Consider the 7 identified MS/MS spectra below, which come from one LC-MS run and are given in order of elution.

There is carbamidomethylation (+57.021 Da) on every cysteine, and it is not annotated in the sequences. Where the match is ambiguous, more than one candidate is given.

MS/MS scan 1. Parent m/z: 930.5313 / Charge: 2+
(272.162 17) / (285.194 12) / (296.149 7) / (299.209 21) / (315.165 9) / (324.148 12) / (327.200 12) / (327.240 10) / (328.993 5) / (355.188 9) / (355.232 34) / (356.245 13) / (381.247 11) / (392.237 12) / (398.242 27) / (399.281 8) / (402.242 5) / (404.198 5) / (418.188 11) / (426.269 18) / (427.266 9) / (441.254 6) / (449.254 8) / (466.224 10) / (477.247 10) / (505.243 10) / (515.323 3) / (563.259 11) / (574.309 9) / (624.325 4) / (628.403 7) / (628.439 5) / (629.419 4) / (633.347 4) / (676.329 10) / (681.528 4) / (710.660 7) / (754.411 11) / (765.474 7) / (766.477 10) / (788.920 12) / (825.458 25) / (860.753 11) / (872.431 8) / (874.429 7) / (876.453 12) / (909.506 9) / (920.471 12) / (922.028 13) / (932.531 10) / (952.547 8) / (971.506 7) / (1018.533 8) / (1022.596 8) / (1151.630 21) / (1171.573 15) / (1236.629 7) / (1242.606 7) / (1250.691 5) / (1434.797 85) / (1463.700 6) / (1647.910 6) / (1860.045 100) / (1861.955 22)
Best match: LVAAAPSVEAWHLLGVAR - 0.99
Bond coverage: 12 of 17 | Stretches of unproven order: L1-V2, P6-S7, G15-R18
Ion assignments:
(272.162 17) "?" / (285.194 12) "?" / (296.149 7) "?" / (299.209 21) "?" / (315.165 9) "?" / (324.148 12) "?" / (327.200 12) "?" / (327.240 10) "a4" / (328.993 5) "?" / (355.188 9) "?" / (355.232 34) "b4" / (356.245 13) "?" / (381.247 11) "?" / (392.237 12) "?" / (398.242 27) "?" / (399.281 8) "?" / (402.242 5) "y4" / (404.198 5) "?" / (418.188 11) "?" / (426.269 18) "b5" / (427.266 9) "?" / (441.254 6) "?" / (449.254 8) "?" / (466.224 10) "?" / (477.247 10) "?" / (505.243 10) "?" / (515.323 3) "y5" / (563.259 11) "?" / (574.309 9) "?" / (624.325 4) "?" / (628.403 7) "y6" / (628.439 5) "?" / (629.419 4) "?" / (633.347 4) "?" / (676.329 10) "?" / (681.528 4) "?" / (710.660 7) "?" / (754.411 11) "?" / (765.474 7) "y7" / (766.477 10) "?" / (788.920 12) "y15 2+" / (825.458 25) "?" / (860.753 11) "?" / (872.431 8) "?" / (874.429 7) "?" / (876.453 12) "?" / (909.506 9) "b10" / (920.471 12) "?" / (922.028 13) "parent-NH3 2+" / (932.531 10) "?" / (952.547 8) "?" / (971.506 7) "?" / (1018.533 8) "?" / (1022.596 8) "y9" / (1151.630 21) "y10" / (1171.573 15) "?" / (1236.629 7) "?" / (1242.606 7) "?" / (1250.691 5) "y11" / (1434.797 85) "y13" / (1463.700 6) "?" / (1647.910 6) "y16" / (1860.045 100) "parent" / (1861.955 22) "?"

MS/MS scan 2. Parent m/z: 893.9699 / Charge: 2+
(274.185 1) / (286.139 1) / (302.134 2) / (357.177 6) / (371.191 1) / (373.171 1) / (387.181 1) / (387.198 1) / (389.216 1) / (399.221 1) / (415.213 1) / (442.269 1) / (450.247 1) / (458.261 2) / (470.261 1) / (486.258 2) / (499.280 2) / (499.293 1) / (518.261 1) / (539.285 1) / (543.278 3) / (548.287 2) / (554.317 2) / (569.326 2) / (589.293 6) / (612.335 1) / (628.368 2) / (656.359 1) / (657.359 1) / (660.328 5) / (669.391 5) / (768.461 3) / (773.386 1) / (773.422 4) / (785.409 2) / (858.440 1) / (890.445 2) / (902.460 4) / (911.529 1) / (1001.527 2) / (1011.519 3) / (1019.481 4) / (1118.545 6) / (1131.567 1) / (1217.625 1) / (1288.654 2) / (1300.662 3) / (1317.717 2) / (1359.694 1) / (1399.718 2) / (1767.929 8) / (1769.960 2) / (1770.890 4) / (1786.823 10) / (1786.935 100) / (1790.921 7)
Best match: KAVEAAVVEEAAAMLER - 0.90
Bond coverage: 7 of 16 | Stretches of unproven order: K1-E4, E10-A13, M14-R17
Ion assignments:
(274.185 1) "?" / (286.139 1) "?" / (302.134 2) "?" / (357.177 6) "?" / (371.191 1) "?" / (373.171 1) "?" / (387.181 1) "?" / (387.198 1) "?" / (389.216 1) "?" / (399.221 1) "?" / (415.213 1) "?" / (442.269 1) "?" / (450.247 1) "?" / (458.261 2) "?" / (470.261 1) "?" / (486.258 2) "?" / (499.280 2) "?" / (499.293 1) "b5" / (518.261 1) "?" / (539.285 1) "?" / (543.278 3) "?" / (548.287 2) "y4" / (554.317 2) "?" / (569.326 2) "?" / (589.293 6) "?" / (612.335 1) "?" / (628.368 2) "?" / (656.359 1) "?" / (657.359 1) "?" / (660.328 5) "?" / (669.391 5) "b7" / (768.461 3) "b8" / (773.386 1) "?" / (773.422 4) "?" / (785.409 2) "y15-H2O 2+" / (858.440 1) "?" / (890.445 2) "y8" / (902.460 4) "?" / (911.529 1) "?" / (1001.527 2) "?" / (1011.519 3) "?" / (1019.481 4) "y9" / (1118.545 6) "y10" / (1131.567 1) "?" / (1217.625 1) "y11" / (1288.654 2) "y12" / (1300.662 3) "?" / (1317.717 2) "?" / (1359.694 1) "y13" / (1399.718 2) "?" / (1767.929 8) "?" / (1769.960 2) "?" / (1770.890 4) "?" / (1786.823 10) "?" / (1786.935 100) "parent" / (1790.921 7) "?"
Probably mixed in: ALSDVGLEVELAAEDVR/2 at m/z 893.46, with y2 274.185, y3 389.216, b5 486.258, b6 543.278, y5 589.293, b7 656.359, y6 660.328, y8 902.460, y9 1001.527

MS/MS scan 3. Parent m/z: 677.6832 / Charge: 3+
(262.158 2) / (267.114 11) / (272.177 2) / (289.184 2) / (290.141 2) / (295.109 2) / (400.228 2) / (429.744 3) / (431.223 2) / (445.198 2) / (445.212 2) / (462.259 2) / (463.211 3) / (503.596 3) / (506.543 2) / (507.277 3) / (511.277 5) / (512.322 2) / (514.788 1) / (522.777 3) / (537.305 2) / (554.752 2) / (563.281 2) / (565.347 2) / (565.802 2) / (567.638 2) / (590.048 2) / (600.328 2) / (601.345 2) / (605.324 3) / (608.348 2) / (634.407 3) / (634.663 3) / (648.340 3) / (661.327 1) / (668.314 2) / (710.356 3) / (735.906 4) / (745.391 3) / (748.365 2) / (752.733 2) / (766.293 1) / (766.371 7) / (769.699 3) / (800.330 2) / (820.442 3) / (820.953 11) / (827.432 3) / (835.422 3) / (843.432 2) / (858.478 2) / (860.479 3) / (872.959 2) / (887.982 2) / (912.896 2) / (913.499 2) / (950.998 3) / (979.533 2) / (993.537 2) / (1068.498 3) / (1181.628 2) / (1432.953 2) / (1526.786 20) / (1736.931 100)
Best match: MYPLGPTAAHLIGFVDSGGK - 0.90
Bond coverage: 5 of 19 | Stretches of unproven order: M1-Y2, G5-I12, G13-V15, D16-K20
Ion assignments:
(262.158 2) "?" / (267.114 11) "a2" / (272.177 2) "?" / (289.184 2) "?" / (290.141 2) "?" / (295.109 2) "b2" / (400.228 2) "?" / (429.744 3) "?" / (431.223 2) "y9-H2O 2+" / (445.198 2) "y5-H2O" / (445.212 2) "?" / (462.259 2) "?" / (463.211 3) "y5" / (503.596 3) "?" / (506.543 2) "?" / (507.277 3) "?" / (511.277 5) "?" / (512.322 2) "?" / (514.788 1) "?" / (522.777 3) "?" / (537.305 2) "?" / (554.752 2) "?" / (563.281 2) "?" / (565.347 2) "?" / (565.802 2) "?" / (567.638 2) "?" / (590.048 2) "?" / (600.328 2) "?" / (601.345 2) "?" / (605.324 3) "?" / (608.348 2) "?" / (634.407 3) "?" / (634.663 3) "?" / (648.340 3) "?" / (661.327 1) "?" / (668.314 2) "?" / (710.356 3) "?" / (735.906 4) "?" / (745.391 3) "?" / (748.365 2) "y8-H2O" / (752.733 2) "?" / (766.293 1) "?" / (766.371 7) "y8" / (769.699 3) "?" / (800.330 2) "?" / (820.442 3) "y17 2+" / (820.953 11) "?" / (827.432 3) "?" / (835.422 3) "?" / (843.432 2) "?" / (858.478 2) "?" / (860.479 3) "?" / (872.959 2) "?" / (887.982 2) "?" / (912.896 2) "?" / (913.499 2) "?" / (950.998 3) "?" / (979.533 2) "?" / (993.537 2) "?" / (1068.498 3) "?" / (1181.628 2) "?" / (1432.953 2) "?" / (1526.786 20) "y16" / (1736.931 100) "y18"

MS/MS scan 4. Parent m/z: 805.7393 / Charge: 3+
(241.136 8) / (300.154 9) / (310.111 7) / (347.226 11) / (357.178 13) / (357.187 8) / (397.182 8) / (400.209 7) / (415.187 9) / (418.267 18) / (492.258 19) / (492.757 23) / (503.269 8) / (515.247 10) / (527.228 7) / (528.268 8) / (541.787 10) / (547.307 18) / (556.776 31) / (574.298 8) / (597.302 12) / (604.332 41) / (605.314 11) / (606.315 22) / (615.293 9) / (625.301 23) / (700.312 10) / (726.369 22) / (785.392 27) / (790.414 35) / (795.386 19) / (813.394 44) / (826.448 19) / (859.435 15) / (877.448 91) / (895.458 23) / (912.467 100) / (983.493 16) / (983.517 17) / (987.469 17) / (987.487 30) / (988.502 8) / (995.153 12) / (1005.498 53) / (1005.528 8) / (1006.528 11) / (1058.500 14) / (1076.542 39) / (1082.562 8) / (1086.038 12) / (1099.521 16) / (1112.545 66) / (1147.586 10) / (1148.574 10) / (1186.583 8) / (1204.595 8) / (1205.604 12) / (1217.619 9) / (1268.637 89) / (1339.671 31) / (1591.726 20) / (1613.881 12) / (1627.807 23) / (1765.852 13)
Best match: SPLSADELVAEVGAAQSWGEATVK - 0.98
Bond coverage: 15 of 23 | Stretches of unproven order: S1-E7, T22-K24
Ion assignments:
(241.136 8) "?" / (300.154 9) "internal VAE" / (310.111 7) "?" / (347.226 11) "y3" / (357.178 13) "internal AEVG" / (357.187 8) "?" / (397.182 8) "?" / (400.209 7) "?" / (415.187 9) "?" / (418.267 18) "y4" / (492.258 19) "?" / (492.757 23) "?" / (503.269 8) "?" / (515.247 10) "?" / (527.228 7) "?" / (528.268 8) "?" / (541.787 10) "?" / (547.307 18) "y5" / (556.776 31) "?" / (574.298 8) "y11 2+" / (597.302 12) "?" / (604.332 41) "y6" / (605.314 11) "?" / (606.315 22) "?" / (615.293 9) "?" / (625.301 23) "?" / (700.312 10) "b7" / (726.369 22) "?" / (785.392 27) "?" / (790.414 35) "y7" / (795.386 19) "b8-H2O" / (813.394 44) "b8" / (826.448 19) "?" / (859.435 15) "y8-H2O" / (877.448 91) "y8" / (895.458 23) "?" / (912.467 100) "b9" / (983.493 16) "b10" / (983.517 17) "?" / (987.469 17) "?" / (987.487 30) "y9-H2O" / (988.502 8) "?" / (995.153 12) "?" / (1005.498 53) "y9" / (1005.528 8) "?" / (1006.528 11) "?" / (1058.500 14) "?" / (1076.542 39) "y10" / (1082.562 8) "?" / (1086.038 12) "?" / (1099.521 16) "?" / (1112.545 66) "b11" / (1147.586 10) "y11" / (1148.574 10) "?" / (1186.583 8) "y12-H2O" / (1204.595 8) "y12" / (1205.604 12) "?" / (1217.619 9) "?" / (1268.637 89) "b13" / (1339.671 31) "b14" / (1591.726 20) "?" / (1613.881 12) "?" / (1627.807 23) "?" / (1765.852 13) "?"

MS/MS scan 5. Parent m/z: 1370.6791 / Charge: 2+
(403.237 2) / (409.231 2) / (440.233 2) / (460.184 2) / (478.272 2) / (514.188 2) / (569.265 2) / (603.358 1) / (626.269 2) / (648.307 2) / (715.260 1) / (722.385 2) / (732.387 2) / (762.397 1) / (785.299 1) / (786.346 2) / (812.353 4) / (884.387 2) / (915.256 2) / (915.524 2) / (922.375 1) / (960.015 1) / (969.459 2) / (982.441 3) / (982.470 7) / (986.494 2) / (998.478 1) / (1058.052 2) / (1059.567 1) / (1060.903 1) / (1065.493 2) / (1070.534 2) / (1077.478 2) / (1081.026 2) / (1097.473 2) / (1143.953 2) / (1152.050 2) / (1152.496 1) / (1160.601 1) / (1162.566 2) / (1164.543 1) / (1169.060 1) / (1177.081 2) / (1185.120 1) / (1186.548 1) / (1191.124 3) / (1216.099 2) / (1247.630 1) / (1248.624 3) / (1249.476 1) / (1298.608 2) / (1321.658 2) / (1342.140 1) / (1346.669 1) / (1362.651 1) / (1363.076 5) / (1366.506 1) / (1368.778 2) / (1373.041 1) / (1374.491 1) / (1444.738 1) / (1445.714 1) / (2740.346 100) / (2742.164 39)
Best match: DDAAPVGWAVSTQPVPYPAAVAAMEAR - 0.90
Bond coverage: 7 of 26 | Stretches of unproven order: D1-V6, A9-V10, S11-Q13, P14-Y17, P18-V21, A22-R27
Ion assignments:
(403.237 2) "?" / (409.231 2) "?" / (440.233 2) "?" / (460.184 2) "?" / (478.272 2) "?" / (514.188 2) "?" / (569.265 2) "b6" / (603.358 1) "?" / (626.269 2) "b7" / (648.307 2) "y6" / (715.260 1) "?" / (722.385 2) "?" / (732.387 2) "?" / (762.397 1) "?" / (785.299 1) "?" / (786.346 2) "?" / (812.353 4) "b8" / (884.387 2) "?" / (915.256 2) "?" / (915.524 2) "?" / (922.375 1) "?" / (960.015 1) "?" / (969.459 2) "?" / (982.441 3) "?" / (982.470 7) "b10" / (986.494 2) "y10" / (998.478 1) "?" / (1058.052 2) "y20 2+" / (1059.567 1) "?" / (1060.903 1) "?" / (1065.493 2) "?" / (1070.534 2) "?" / (1077.478 2) "?" / (1081.026 2) "?" / (1097.473 2) "?" / (1143.953 2) "?" / (1152.050 2) "?" / (1152.496 1) "?" / (1160.601 1) "?" / (1162.566 2) "?" / (1164.543 1) "?" / (1169.060 1) "?" / (1177.081 2) "?" / (1185.120 1) "?" / (1186.548 1) "?" / (1191.124 3) "?" / (1216.099 2) "?" / (1247.630 1) "?" / (1248.624 3) "?" / (1249.476 1) "?" / (1298.608 2) "b13" / (1321.658 2) "?" / (1342.140 1) "?" / (1346.669 1) "?" / (1362.651 1) "?" / (1363.076 5) "?" / (1366.506 1) "?" / (1368.778 2) "?" / (1373.041 1) "?" / (1374.491 1) "?" / (1444.738 1) "?" / (1445.714 1) "?" / (2740.346 100) "parent" / (2742.164 39) "?"

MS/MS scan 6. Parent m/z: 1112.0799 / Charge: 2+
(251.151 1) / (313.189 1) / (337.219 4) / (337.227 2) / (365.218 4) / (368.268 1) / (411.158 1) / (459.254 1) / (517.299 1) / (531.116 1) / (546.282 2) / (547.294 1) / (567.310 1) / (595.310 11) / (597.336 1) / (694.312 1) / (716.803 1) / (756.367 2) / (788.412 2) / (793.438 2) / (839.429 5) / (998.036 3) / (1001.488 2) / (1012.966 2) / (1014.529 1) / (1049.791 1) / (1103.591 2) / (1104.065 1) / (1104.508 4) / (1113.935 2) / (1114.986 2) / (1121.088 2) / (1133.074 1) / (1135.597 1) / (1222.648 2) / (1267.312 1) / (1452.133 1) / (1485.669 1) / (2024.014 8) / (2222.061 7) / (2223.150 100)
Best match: AKPVDTTLESFVFEISGAPSK - 0.90
Bond coverage: 5 of 20 | Stretches of unproven order: A1-K2, P3-F11, V12-F13, E14-I15, G17-K21
Ion assignments:
(251.151 1) "?" / (313.189 1) "y3-H2O" / (337.219 4) "?" / (337.227 2) "?" / (365.218 4) "?" / (368.268 1) "?" / (411.158 1) "?" / (459.254 1) "y5" / (517.299 1) "?" / (531.116 1) "?" / (546.282 2) "y6" / (547.294 1) "?" / (567.310 1) "?" / (595.310 11) "b11 2+" / (597.336 1) "?" / (694.312 1) "?" / (716.803 1) "?" / (756.367 2) "?" / (788.412 2) "y8" / (793.438 2) "?" / (839.429 5) "b15 2+" / (998.036 3) "?" / (1001.488 2) "?" / (1012.966 2) "?" / (1014.529 1) "?" / (1049.791 1) "?" / (1103.591 2) "?" / (1104.065 1) "?" / (1104.508 4) "?" / (1113.935 2) "?" / (1114.986 2) "?" / (1121.088 2) "?" / (1133.074 1) "?" / (1135.597 1) "?" / (1222.648 2) "?" / (1267.312 1) "?" / (1452.133 1) "?" / (1485.669 1) "?" / (2024.014 8) "y19" / (2222.061 7) "?" / (2223.150 100) "parent"

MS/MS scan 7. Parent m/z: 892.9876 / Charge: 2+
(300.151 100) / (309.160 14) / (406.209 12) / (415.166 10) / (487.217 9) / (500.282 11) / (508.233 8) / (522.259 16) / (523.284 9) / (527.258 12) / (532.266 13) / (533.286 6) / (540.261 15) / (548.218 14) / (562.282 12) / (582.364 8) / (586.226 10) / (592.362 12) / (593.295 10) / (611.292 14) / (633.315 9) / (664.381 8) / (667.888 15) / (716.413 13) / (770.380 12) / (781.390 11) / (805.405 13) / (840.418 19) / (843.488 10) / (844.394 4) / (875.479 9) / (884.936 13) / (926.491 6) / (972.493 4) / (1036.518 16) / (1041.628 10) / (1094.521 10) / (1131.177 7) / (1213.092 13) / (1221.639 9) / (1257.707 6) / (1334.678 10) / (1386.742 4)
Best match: GELVTDEIVIALIEDR - 0.90
Bond coverage: 4 of 15 | Stretches of unproven order: G1-L3, T5-E7, I8-L12, I13-R16
Ion assignments:
(300.151 100) "b3" / (309.160 14) "?" / (406.209 12) "?" / (415.166 10) "?" / (487.217 9) "?" / (500.282 11) "?" / (508.233 8) "?" / (522.259 16) "?" / (523.284 9) "?" / (527.258 12) "?" / (532.266 13) "y4" / (533.286 6) "?" / (540.261 15) "?" / (548.218 14) "?" / (562.282 12) "?" / (582.364 8) "?" / (586.226 10) "?" / (592.362 12) "?" / (593.295 10) "?" / (611.292 14) "?" / (633.315 9) "?" / (664.381 8) "?" / (667.888 15) "?" / (716.413 13) "?" / (770.380 12) "?" / (781.390 11) "?" / (805.405 13) "?" / (840.418 19) "?" / (843.488 10) "?" / (844.394 4) "?" / (875.479 9) "?" / (884.936 13) "?" / (926.491 6) "?" / (972.493 4) "?" / (1036.518 16) "?" / (1041.628 10) "y9" / (1094.521 10) "?" / (1131.177 7) "?" / (1213.092 13) "?" / (1221.639 9) "?" / (1257.707 6) "?" / (1334.678 10) "?" / (1386.742 4) "y12"

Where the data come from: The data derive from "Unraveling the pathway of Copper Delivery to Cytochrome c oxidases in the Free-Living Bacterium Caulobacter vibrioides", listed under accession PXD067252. Sampled organism(s): Caulobacter vibrioides NA1000. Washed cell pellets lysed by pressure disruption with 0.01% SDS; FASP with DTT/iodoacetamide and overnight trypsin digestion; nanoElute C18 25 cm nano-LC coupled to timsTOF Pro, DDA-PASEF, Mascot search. Recorded for this sample: strain: NA1000; material: whole cells. The proteins were cleaved with trypsin. For these measurements the instrument was timsTOF Pro.